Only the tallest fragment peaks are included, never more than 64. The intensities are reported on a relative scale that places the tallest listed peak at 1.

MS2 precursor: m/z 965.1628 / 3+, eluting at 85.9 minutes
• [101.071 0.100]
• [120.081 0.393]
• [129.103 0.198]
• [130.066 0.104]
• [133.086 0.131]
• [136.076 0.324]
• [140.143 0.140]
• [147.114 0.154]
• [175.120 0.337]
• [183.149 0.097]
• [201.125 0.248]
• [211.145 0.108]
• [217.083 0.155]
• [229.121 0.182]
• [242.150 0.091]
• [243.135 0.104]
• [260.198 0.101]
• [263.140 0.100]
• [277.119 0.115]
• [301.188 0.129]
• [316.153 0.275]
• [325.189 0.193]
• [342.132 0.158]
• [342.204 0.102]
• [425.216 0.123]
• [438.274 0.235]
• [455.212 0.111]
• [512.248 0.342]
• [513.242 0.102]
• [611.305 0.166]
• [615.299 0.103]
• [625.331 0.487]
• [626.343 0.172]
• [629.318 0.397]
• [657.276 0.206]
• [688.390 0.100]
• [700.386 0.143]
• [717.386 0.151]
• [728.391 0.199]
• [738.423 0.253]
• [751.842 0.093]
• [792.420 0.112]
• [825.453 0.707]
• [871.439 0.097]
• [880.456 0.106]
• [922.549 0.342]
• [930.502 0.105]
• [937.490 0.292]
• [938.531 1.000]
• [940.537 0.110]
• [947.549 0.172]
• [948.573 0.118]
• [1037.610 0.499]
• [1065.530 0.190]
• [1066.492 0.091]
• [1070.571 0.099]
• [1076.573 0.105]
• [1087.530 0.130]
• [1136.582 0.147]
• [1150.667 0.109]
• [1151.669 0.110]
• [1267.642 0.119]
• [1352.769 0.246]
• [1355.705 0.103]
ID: SEVLEAVTEEPEDISDIVISLISSYR
Probability: 0.99
Monoisotopic mass: 2892.4492 Da
Mass error: +6.0 ppm
Intensity explained: 56%
Cleavages seen: 15 of 25
Protein: ATP-dependent RNA helicase MSS116, mitochondrial (MSS116, P15424)
Residues: 513-538
Residues whose order the peaks leave open: S1-E2, L4-A6, T8-E10, P11-I14, S15-D16, S24-Y25
Fragment assignments: y8 = 938.53 | y7 = 825.45 | y9 = 1037.61 | y5 = 625.33 | b6 = 629.32 | y4 = 512.25 | y1 = 175.12 | immonium Y = 136.08 | b3 = 316.15 | y6 = 738.42 | internal VT = 201.13 | y12 = 1352.77 | internal PEDISD = 657.28 | b7 = 728.39 | internal EV = 229.12 | b6-H2O = 611.31 | internal PED = 342.13 | b2 = 217.08 | a7 = 700.39 | b10 = 1087.53 | y3 = 425.22 | y10 isotope = 1151.67 | y10 = 1150.67 | internal LE = 243.14 | internal EVL = 342.20

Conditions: The sample analysed here came from Saccharomyces cerevisiae. Recorded for this sample: material: mitochondria; genotype: wild type; method: Orbitrap Exploris 480, DDA positive mode. Cleaved with trypsin. The technique used to fragment the peptides was HCD.